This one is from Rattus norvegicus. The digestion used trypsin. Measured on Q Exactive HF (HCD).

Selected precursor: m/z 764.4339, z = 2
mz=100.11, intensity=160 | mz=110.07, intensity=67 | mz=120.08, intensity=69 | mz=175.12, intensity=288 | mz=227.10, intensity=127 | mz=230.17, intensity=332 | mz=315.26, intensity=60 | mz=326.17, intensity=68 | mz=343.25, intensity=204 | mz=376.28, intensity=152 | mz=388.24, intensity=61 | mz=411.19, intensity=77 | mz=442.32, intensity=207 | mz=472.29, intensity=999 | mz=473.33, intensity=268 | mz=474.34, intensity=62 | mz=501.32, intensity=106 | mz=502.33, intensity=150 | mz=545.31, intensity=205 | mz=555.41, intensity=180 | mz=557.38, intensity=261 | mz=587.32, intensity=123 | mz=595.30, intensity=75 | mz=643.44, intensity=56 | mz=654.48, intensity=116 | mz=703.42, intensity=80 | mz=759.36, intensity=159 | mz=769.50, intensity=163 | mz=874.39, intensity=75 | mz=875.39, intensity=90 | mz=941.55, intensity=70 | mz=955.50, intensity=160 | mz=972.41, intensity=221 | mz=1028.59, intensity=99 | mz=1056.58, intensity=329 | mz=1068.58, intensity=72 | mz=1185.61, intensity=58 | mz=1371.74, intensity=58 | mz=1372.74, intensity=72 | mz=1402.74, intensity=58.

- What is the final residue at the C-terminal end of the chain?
  R, arginine.

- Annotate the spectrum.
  {"175.12": "y1", "472.29": "y4", "587.32": "y5", "759.36": "y7", "874.39": "y8", "1185.61": "y11", "343.25": "b1", "442.32": "b2", "555.41": "b3", "654.48": "b4", "769.50": "b5", "941.55": "b7", "1056.58": "b8", "315.26": "a1", "1028.59": "a8", "326.17": "int DPL", "230.17": "tag ion"}

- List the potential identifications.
  (+229.16)-LVIVN(+0.98)GDDPLSR
Est. probability: 99%

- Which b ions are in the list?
  b1, b2, b3, b4, b5, b7 and b8.

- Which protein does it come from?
  DNA-directed RNA polymerase subunit (Polr2a, D4A5A6), residues 1020 to 1031.